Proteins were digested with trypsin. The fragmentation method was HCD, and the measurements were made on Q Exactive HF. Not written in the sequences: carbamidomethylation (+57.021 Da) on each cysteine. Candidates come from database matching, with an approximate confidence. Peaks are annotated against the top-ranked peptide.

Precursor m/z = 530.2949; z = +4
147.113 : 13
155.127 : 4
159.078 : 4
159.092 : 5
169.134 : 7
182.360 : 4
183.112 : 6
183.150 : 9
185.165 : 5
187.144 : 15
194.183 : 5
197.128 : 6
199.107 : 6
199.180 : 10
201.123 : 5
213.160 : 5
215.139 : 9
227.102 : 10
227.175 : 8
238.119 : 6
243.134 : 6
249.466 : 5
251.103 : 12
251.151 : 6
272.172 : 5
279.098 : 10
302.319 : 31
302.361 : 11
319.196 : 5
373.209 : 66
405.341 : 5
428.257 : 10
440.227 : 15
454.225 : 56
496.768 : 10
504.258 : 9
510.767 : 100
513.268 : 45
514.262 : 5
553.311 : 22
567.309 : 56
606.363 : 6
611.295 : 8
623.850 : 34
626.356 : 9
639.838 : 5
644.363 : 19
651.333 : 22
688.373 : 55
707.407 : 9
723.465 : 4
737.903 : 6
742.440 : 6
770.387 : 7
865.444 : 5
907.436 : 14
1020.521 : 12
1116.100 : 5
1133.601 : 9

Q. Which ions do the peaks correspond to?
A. y1 (147.113), internal-GT (159.078), internal-VL-CO (185.165), internal-TP (199.107), internal-LI-CO (199.180), internal-VL (213.160), internal-LE-CO (215.139), internal-PE (227.102), internal-LI (227.175), internal-LE (243.134), a2 (251.103), internal-IH (251.151), b2 (279.098), y3 (373.209), b7(2+) (454.225), b8(2+) (510.767), y5-H2O (513.268), b9(2+) (567.309), y11(2+) (606.363), b10(2+) (623.850), y6-H2O (626.356), y6 (644.363), b11(2+) (688.373), b12(2+) (737.903), b6 (770.387), b7 (907.436), b8 (1020.521), b9 (1133.601)

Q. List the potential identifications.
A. DYIHQLHLILEVLGTPEK (confidence 99%)

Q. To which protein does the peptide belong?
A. Mitogen-activated protein kinase (QR46_1372, A0A132NX52), residues 272 to 289.